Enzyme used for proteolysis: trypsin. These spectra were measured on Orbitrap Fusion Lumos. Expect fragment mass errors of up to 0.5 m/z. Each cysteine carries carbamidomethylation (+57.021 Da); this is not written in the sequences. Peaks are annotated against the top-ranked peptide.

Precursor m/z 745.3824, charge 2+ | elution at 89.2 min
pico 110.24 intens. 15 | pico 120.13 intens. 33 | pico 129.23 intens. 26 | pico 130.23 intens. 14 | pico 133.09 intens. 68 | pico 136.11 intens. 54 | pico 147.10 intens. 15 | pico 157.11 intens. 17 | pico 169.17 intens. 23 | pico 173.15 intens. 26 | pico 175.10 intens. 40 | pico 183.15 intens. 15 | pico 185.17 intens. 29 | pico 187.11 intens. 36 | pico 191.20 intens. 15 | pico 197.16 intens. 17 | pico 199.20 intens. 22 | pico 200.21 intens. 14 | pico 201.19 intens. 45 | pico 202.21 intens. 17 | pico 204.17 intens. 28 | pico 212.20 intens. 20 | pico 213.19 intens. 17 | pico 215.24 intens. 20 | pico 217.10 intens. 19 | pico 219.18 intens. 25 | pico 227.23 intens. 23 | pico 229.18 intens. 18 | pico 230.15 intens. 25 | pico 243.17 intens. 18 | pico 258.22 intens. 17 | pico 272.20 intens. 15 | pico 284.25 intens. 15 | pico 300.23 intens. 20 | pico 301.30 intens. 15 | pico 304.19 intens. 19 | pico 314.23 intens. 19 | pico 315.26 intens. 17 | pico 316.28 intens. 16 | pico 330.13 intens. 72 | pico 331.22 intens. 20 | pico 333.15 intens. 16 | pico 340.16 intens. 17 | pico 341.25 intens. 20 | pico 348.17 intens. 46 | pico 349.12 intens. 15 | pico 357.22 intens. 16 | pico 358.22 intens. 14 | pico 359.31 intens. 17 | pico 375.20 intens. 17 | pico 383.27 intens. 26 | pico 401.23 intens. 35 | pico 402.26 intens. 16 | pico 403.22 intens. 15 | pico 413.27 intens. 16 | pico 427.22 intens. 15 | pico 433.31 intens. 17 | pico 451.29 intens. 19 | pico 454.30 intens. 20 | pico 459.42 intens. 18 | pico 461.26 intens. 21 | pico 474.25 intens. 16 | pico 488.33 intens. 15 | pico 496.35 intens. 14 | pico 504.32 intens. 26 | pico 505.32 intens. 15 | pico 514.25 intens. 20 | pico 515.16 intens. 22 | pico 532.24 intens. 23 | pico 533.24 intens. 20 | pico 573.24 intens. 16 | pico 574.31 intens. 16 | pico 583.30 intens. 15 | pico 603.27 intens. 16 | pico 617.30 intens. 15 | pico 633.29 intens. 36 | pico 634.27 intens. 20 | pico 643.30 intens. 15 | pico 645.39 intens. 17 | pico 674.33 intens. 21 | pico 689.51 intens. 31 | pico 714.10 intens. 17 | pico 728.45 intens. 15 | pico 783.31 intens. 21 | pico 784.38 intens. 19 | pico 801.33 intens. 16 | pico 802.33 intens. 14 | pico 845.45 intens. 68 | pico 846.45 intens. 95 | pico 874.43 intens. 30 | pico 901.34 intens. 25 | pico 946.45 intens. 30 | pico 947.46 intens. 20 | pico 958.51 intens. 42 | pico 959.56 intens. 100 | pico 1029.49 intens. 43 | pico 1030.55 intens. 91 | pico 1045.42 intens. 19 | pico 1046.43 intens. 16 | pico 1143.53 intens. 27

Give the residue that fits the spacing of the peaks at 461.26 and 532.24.
A residue mass of 71.04, that of alanine (A), matches the observed gap of 70.98.

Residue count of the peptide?
13 residues.

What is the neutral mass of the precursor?
That works out to 1488.750 Da: (m/z − 1.00728) × 2.

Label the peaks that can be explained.
157.11 y(1)-H2O+ | 175.10 y(1)+ | 219.18 b(2)+ | 304.19 y(2)+ | 330.13 b(3)-H2O+ | 348.17 b(3)+ | 357.22 y(3)-H2O+ | 375.20 y(3)+ | 433.31 a(4)+ | 461.26 b(4)+ | 504.32 y(4)+ or a(5)+ | 514.25 b(5)-H2O+ | 532.24 b(5)+ | 633.29 y(5)+ | 645.39 b(6)+ | 845.45 y(7)+ | 958.51 y(8)+ | 1029.49 y(9)+

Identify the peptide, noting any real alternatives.
MSEIAIVLEEAER
ID confidence: 99%

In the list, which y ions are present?
y1, y2, y3, y5, y7, y8 and y9.

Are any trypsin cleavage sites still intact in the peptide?
No missed sites.